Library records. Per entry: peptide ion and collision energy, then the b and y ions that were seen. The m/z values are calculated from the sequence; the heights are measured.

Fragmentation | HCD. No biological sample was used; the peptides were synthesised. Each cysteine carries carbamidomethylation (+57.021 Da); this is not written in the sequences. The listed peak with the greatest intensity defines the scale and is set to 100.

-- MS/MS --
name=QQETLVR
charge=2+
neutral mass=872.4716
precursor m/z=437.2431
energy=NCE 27
m/e,I,annotation
745.420,8,y6
617.362,100,y5
488.319,59,y4
387.271,46,y3
274.187,60,y2
257.124,4,b2
175.119,36,y1

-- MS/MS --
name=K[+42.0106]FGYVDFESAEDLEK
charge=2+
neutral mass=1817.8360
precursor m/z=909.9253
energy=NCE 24
m/e,I,annotation
1648.738,13,y14
1501.669,100,y13
1444.648,19,y12
1315.584,3,b11
1281.584,86,y11
1182.516,94,y10
1067.489,31,y9
1028.472,4,b8
920.421,27,y8
899.430,8,b7
824.872,3,y14++
791.378,26,y7
752.361,12,b6
704.346,9,y6
637.334,29,b5
633.309,9,y5
538.266,40,b4
504.266,13,y4
389.239,4,y3
375.203,44,b3
318.181,53,b2
276.155,4,y2
147.113,4,y1

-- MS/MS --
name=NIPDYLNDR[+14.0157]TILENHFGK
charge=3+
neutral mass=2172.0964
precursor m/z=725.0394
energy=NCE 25
m/e,I,annotation
973.492,100,y16++
924.966,4,y15++
867.452,8,y14++
844.431,1,y7
786.407,1,b13++
785.920,2,y13++
729.378,1,y12++
716.361,2,b6
228.134,13,b2

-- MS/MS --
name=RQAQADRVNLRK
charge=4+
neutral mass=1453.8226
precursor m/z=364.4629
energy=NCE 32
m/e,I,annotation
629.409,16,y5
550.320,8,y9++
530.341,25,y4
486.291,77,y8++
484.263,10,b4
450.772,22,y7++
416.298,7,y3
413.718,7,b7++
393.259,33,y6++
356.204,54,b3
315.208,7,y5++
303.214,5,y2
285.167,100,b2
147.113,25,y1

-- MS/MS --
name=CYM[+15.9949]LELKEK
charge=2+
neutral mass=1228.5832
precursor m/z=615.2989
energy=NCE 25
m/e,I,annotation
906.496,100,y7
759.461,67,y6
713.263,33,b5
646.377,67,y5
535.284,33,y8++
517.334,67,y4
471.137,67,b3
404.250,67,y3
324.101,67,b2
276.155,67,y2
147.113,33,y1

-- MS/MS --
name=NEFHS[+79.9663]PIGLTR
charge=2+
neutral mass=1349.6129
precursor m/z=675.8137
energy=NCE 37
m/e,I,annotation
823.407,5,y7
656.409,100,y6
559.356,4,y5
554.271,6,y9++
528.220,7,b4
480.737,18,y8++
446.272,23,y4
391.161,11,b3
389.251,4,y3
276.167,8,y2
244.093,30,b2
175.119,29,y1

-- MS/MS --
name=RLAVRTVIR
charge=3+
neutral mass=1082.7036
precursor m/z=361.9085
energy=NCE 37
m/e,I,annotation
796.515,1,b7
488.319,51,y4
464.309,39,y8++
455.303,5,b8++
440.298,27,b4
407.767,27,y7++
398.761,14,b7++
387.271,36,y3
372.248,4,y6++
349.227,20,b6++
341.230,58,b3
322.714,2,y5++
298.703,20,b5++
288.203,41,y2
270.192,19,b2
175.119,100,y1

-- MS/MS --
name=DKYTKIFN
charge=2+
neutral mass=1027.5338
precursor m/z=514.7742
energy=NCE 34
m/e,I,annotation
896.488,7,b7
785.419,71,y6
749.419,25,b6
636.335,23,b5
622.356,79,y5
521.308,36,y4
508.240,20,b4
448.747,48,b7++
407.193,48,b3
393.213,62,y3
375.213,18,b6++
280.129,38,y2
261.158,25,y4++
244.129,100,b2
133.061,82,y1

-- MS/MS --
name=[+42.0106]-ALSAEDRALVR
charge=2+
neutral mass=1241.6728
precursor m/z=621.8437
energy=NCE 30
m/e,I,annotation
1068.568,13,b10
969.500,5,b9
856.416,3,b8
785.379,2,b7
614.410,1,y5
565.320,5,y10++
508.778,5,y9++
465.262,3,y8++
458.309,6,y4
387.271,3,y3
385.208,2,b4
365.222,25,y6++
314.171,7,b3
307.708,100,y5++
274.187,4,y2
227.139,16,b2
175.119,52,y1

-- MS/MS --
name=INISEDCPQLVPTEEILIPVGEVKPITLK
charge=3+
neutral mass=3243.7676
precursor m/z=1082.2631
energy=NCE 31
m/e,I,annotation
1976.168,7,y18
1725.800,1,b15
1519.982,1,y14
1406.898,7,y13
1293.814,11,y12
1269.614,25,b11
1207.219,4,y22++
1180.730,100,y11
1170.546,7,b10
1094.664,1,y20++
1057.462,5,b9
1038.122,2,y19++
988.588,9,y18++
984.609,11,y9
929.403,6,b8
927.587,2,y8
832.351,9,b7
699.476,8,y6
672.320,4,b6
647.411,5,y12++
590.869,31,y11++
571.381,24,y5
557.293,3,b5
492.808,3,y9++
428.250,4,b4
361.245,3,y3
341.218,10,b3
260.197,1,y2
228.134,41,b2
147.113,3,y1

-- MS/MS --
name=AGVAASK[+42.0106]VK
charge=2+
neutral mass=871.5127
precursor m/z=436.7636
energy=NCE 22
m/e,I,annotation
801.483,6,y8
744.461,5,y7
645.393,100,y6
574.356,56,y5
503.319,30,y4
416.287,5,y3
401.245,4,y8++
372.734,21,y7++
370.208,7,b5
323.200,3,y6++
299.171,17,b4
246.181,3,y2
228.134,36,b3
147.113,6,y1
129.066,4,b2

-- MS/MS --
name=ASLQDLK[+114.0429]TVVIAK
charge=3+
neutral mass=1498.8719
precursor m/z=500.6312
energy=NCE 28
m/e,I,annotation
1100.667,28,y9
985.640,10,y8
872.556,21,y7
714.925,62,y12++
671.409,62,y11++
630.419,100,y6
628.330,13,b6
614.867,34,y10++
550.837,12,y9++
529.371,27,y5
515.246,13,b5
493.324,20,y8++
486.261,6,b8++
436.782,31,y7++
430.302,46,y4
331.234,35,y3
218.150,34,y2
159.076,44,b2
147.113,27,y1

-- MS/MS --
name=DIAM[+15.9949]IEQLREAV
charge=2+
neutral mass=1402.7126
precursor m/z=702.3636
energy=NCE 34
m/e,I,annotation
1175.609,12,y10
1104.572,14,y9
1086.561,2,b9
957.536,66,y8
844.452,84,y7
715.410,40,y6
689.317,2,b6
608.306,1,b10++
587.351,28,y5
560.275,6,b5
552.790,3,y9++
543.784,2,b9++
474.267,46,y4
447.191,59,b4
318.166,1,y3
300.155,100,b3
229.118,88,b2
189.123,9,y2
118.086,12,y1